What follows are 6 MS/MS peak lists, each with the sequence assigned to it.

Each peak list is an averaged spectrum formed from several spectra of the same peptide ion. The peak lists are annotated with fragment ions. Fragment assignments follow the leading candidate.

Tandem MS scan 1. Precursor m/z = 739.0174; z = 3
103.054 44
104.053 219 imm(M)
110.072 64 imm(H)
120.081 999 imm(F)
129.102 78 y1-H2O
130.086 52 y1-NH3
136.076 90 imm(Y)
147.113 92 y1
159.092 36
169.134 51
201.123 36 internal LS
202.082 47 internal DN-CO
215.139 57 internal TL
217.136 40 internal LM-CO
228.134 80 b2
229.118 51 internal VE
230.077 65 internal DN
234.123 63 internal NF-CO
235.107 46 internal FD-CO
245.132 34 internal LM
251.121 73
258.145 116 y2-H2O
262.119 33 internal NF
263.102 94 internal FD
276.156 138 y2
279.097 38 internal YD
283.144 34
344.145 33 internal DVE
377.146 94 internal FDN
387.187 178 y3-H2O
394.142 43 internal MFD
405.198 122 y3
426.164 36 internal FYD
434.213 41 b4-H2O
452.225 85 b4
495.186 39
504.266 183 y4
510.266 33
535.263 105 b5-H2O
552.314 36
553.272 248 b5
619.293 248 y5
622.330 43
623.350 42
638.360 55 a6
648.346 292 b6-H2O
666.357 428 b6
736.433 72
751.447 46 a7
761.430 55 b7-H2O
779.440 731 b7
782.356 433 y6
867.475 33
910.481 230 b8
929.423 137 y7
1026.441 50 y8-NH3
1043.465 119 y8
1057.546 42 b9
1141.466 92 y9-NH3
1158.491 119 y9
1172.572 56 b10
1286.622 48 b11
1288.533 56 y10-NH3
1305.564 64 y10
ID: [Carbamyl]-ALSHTLLMFDNFYDVEEK
Probability correct: 99%
Source protein: Aconitate hydratase B (acnB, P36683); Location: 118-135; Residues the ladder does not order: A1-L2, S3-H4

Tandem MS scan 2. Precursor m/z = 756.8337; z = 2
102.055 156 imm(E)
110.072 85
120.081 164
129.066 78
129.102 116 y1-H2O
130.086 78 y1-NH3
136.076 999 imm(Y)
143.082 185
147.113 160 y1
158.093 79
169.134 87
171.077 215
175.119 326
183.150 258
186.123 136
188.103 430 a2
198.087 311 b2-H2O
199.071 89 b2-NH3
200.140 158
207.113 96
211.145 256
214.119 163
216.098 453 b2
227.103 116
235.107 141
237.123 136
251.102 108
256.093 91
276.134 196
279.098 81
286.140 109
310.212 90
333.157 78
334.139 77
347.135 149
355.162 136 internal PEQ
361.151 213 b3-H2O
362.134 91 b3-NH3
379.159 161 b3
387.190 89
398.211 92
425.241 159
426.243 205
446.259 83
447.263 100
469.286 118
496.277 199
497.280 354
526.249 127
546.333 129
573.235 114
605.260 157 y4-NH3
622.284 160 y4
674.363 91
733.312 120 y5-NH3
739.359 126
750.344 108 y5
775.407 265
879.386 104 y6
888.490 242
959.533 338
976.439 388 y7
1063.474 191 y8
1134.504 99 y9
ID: NTYASPEQWQE[Dioxidation]K
Probability correct: 99%
Source protein: Phosphoenolpyruvate carboxykinase (ATP) (pckA, P22259); Location: 498-509; Residues the ladder does not order: N1-T2, W9-E11

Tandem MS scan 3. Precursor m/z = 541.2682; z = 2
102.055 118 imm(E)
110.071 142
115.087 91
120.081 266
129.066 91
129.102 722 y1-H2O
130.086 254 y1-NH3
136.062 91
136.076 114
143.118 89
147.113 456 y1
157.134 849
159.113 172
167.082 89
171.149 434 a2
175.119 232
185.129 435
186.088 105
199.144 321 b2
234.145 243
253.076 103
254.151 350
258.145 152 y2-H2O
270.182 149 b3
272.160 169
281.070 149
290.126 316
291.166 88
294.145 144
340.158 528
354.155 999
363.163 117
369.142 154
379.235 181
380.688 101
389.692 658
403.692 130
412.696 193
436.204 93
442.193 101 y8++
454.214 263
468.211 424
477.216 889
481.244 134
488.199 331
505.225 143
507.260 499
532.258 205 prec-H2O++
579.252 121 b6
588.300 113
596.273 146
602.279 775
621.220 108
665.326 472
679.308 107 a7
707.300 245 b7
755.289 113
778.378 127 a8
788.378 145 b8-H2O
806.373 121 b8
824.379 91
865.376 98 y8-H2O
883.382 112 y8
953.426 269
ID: VVAVGDQVEK plus a potassium ion in place of a proton (+37.956 Da), site not determined
Probability correct: 99%
Source protein: Aldehyde reductase YahK (yahK, P75691); Location: 68-77

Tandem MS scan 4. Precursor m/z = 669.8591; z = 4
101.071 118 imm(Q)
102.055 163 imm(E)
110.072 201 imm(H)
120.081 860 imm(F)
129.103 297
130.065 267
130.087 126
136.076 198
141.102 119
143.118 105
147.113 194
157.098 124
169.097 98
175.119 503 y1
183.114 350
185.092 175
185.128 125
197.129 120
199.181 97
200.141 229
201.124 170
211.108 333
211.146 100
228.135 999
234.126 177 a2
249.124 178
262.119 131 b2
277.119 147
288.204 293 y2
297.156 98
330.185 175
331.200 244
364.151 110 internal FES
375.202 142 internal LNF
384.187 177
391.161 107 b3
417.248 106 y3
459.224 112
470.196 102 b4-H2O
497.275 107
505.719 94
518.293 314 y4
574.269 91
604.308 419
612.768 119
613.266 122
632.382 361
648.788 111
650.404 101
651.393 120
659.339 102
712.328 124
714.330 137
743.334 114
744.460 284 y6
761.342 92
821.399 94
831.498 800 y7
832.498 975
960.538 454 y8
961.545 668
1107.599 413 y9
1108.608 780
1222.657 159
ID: NFEPQHSVFKKLNFESILTELR
Probability correct: 90%
Source protein: Type I restriction enzyme EcoKI specificity subunit (hsdS, P05719); Location: 215-236; Residues the ladder does not order: N1-F2, P4-N13

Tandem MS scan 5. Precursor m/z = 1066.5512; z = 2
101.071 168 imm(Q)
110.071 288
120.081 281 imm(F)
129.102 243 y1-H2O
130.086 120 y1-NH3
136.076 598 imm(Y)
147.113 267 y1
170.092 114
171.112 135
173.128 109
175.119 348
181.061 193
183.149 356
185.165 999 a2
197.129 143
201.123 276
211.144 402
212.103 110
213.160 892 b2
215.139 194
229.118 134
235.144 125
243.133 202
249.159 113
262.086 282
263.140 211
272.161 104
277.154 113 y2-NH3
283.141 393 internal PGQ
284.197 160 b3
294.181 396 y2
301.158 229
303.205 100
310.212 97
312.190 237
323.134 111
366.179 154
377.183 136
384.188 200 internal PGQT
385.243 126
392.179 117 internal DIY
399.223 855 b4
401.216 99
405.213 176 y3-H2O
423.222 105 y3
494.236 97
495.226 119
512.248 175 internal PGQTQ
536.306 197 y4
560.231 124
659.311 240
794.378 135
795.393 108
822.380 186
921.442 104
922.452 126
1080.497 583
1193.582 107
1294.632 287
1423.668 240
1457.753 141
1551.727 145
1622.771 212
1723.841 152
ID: VIADIYPGQTQF[Deamidated]YVIEFK
Probability correct: 90%
Source protein: N(4)-acetylcytidine amidohydrolase (yqfB, P67603); Location: 84-101; Residues the ladder does not order: V1-I2, I5-V14

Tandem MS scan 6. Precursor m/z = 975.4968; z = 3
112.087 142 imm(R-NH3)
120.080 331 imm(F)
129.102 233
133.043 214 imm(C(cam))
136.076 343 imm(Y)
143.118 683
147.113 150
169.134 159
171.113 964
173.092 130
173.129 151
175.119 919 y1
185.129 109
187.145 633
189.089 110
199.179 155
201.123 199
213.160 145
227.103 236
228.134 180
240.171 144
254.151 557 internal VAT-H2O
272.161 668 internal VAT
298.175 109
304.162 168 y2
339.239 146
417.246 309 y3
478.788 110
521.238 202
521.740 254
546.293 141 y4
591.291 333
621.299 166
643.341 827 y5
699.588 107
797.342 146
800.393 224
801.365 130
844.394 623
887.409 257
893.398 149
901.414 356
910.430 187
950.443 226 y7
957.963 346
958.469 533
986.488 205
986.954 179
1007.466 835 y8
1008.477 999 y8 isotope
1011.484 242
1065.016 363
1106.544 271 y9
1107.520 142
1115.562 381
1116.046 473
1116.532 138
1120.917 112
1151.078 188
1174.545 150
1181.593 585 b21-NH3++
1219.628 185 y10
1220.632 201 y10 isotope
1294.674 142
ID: M[Oxidation]SRRVATITLNPAYDLVGFC[Carbamidomethyl]PEIER
Probability correct: 90%
Source protein: 1-phosphofructokinase (fruK, P0AEW9); Location: 1-25; Residues the ladder does not order: M1-D15, F19-C20

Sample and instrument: The sample originates from Escherichia coli. Fragmentation | HCD.